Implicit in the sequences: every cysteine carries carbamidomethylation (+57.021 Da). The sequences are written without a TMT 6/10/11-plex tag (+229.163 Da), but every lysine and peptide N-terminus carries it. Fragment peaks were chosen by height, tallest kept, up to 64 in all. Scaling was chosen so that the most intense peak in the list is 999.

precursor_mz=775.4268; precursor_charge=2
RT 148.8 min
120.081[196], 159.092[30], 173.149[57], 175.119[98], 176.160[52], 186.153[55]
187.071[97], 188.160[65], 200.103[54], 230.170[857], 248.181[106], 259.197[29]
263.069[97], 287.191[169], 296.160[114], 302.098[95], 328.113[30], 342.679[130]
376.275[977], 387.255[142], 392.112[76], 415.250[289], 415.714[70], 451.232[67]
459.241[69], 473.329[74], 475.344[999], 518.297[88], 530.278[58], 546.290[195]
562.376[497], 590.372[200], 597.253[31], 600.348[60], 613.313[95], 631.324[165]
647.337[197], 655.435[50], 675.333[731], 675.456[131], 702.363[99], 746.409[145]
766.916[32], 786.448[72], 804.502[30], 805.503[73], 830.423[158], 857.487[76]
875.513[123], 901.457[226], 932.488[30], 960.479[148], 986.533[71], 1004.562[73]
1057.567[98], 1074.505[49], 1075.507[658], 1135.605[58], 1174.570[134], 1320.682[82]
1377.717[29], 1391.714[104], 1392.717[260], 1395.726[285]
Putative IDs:
1. GQMEVWDVK (high, 99%)
Mass error: +0.9 ppm
Matched intensity: 58%
Cleavages seen: 7 of 8
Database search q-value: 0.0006
Protein's organism: Homo sapiens
Neutral mass: 1548.839 Da
Peak annotations: 159.09 Imm-W; 230.17 cleaved tag; 259.20 a1; 287.19 b1; 376.28 y1; 387.26 a2; 415.25 b2; 475.34 y2; 518.30 a3; 546.29 b3; 590.37 y3; 647.34 a4; 675.33 b4; 766.92 p-17^2+; 875.51 y5; 932.49 a6; 960.48 b6; 1004.56 y6; 1075.51 b7; 1135.61 y7; 1174.57 b8

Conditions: Sample: Homo sapiens. Conditions of this sample: material: lung tissue; clinical group: never-smoker lung adenocarcinoma without EGFR or ALK alteration; extract: tryptic peptides, high-pH reversed-phase fraction, global proteome; fraction: 15. The peptides result from digestion with trypsin. Tandem mass spectra were obtained on Q Exactive by means of HCD fragmentation.